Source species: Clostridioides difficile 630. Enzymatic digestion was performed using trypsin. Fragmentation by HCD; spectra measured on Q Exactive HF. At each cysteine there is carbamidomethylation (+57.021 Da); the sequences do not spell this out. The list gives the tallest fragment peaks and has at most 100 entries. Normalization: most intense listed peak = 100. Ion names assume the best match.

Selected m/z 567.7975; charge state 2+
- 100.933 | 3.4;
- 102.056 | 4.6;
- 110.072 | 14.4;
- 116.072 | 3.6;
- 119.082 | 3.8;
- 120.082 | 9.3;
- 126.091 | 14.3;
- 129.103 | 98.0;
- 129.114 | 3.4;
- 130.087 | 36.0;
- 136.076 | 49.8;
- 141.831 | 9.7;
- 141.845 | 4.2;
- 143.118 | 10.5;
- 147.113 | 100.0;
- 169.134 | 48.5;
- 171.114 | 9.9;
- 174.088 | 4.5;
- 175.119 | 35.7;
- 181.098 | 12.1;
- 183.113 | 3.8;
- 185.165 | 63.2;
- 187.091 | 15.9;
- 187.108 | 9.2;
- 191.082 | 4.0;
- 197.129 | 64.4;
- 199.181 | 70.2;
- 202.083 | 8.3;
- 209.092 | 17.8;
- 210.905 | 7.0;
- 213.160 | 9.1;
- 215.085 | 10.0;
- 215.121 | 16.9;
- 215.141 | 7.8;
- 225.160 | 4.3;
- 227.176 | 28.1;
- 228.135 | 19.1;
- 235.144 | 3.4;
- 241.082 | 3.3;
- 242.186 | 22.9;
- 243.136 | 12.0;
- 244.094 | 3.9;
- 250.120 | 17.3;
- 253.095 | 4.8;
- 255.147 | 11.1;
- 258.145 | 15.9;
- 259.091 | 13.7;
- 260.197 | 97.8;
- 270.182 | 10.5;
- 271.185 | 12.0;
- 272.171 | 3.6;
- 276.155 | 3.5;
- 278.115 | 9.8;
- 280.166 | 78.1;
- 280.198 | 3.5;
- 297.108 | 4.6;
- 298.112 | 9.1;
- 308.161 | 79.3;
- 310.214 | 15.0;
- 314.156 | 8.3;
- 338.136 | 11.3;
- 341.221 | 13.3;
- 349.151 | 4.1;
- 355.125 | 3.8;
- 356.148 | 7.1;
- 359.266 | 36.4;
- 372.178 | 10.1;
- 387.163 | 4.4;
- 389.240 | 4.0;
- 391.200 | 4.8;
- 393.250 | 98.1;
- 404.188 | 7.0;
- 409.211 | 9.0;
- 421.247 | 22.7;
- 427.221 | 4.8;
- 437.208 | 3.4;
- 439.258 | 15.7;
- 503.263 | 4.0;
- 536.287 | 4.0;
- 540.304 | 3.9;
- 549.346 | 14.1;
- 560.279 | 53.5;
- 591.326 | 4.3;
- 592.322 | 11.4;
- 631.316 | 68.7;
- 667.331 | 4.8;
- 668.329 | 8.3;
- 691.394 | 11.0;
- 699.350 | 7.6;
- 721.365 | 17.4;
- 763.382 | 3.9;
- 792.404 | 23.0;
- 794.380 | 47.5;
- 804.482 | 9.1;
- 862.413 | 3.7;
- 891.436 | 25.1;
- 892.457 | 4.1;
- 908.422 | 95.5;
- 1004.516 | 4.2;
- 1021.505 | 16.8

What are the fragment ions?
y1+ at 175.119, y3+ at 404.188, y4+ at 503.263, y5+ at 560.279, y6+ at 631.316, y7+ at 794.380, y8+ at 908.422, y9+ at 1021.505, b2+ at 227.176, b3+ at 341.221, y3-NH3+ at 387.163, a2+ at 199.181, int. AGV at 228.135, int. NYA at 349.151, int. LNY at 391.200, immonium R at 129.114, immonium Y at 136.076

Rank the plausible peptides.
ILNYAGVNDR
Chance of being right: 0.99
Other contenders: nothing close